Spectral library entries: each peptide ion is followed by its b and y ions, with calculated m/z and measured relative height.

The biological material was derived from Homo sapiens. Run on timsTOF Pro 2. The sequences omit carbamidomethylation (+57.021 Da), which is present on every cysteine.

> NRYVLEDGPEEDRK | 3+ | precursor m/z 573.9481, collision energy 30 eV
[271.151, 72.0] <b2+>
[387.193, 74.5] <y6++>
[388.208, 84.1] <b6++>
[415.704, 66.9] <y7++>
[418.241, 63.7] <y3+>
[474.233, 57.3] <b8++>
[533.283, 65.6] <b4+>
[537.739, 54.2] <y9++>
[547.283, 58.0] <y4+>
[646.367, 36.9] <b5+>
[676.326, 33.8] <y5+>
[725.346, 82.2] <y12++>
[773.379, 42.7] <y6+>
[775.410, 98.1] <b6+>
[830.400, 71.3] <y7+>
[890.437, 38.8] <b7+>
[945.427, 34.4] <y8+>
[947.458, 44.6] <b8+>
[1074.470, 100.0] <y9+>
[1173.553, 24.8] <b10+>

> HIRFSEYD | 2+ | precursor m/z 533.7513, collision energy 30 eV
[251.150, 37.7] <b2+>
[297.108, 53.1] <y2+>
[407.251, 48.0] <b3+>
[554.320, 49.7] <b4+>
[641.352, 83.4] <b5+>
[660.251, 38.9] <y5+>
[770.394, 57.1] <b6+>
[816.352, 100.0] <y6+>
[929.436, 65.1] <y7+>
[933.458, 42.3] <b7+>

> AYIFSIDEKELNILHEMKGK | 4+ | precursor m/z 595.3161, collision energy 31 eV
[235.108, 43.7] <b2+>
[348.192, 15.5] <b3+>
[365.189, 80.6] <y6++>
[463.270, 27.7] <y4+>
[535.295, 55.8] <y9++>
[591.837, 58.7] <y10++>
[592.312, 25.7] <y5+>
[656.358, 42.7] <y11++>
[695.376, 72.8] <b6+>
[720.406, 53.9] <y12++>
[729.371, 78.7] <y6+>
[784.927, 60.2] <y13++>
[825.443, 17.0] <b14++>
[842.440, 100.0] <y14++>
[842.455, 23.8] <y7+>
[898.982, 61.7] <y15++>
[942.498, 45.6] <y16++>
[955.539, 37.4] <y8+>
[1016.033, 38.8] <y17++>
[1024.014, 18.0] <b17++>
[1069.582, 55.3] <y9+>
[1072.575, 52.9] <y18++>

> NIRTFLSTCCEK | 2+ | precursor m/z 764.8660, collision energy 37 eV
[228.134, 100.0] <b2+>
[276.155, 44.9] <y2+>
[436.186, 52.5] <y3+>
[485.283, 27.2] <b4+>
[596.217, 71.5] <y4+>
[632.352, 73.4] <b5+>
[697.264, 39.2] <y5+>
[745.436, 35.4] <b6+>
[784.296, 70.9] <y6+>
[832.468, 31.0] <b7+>
[933.515, 54.4] <b8+>
[1044.449, 28.5] <y8+>
[1093.546, 59.5] <b9+>
[1145.497, 47.5] <y9+>
[1253.577, 24.7] <b10+>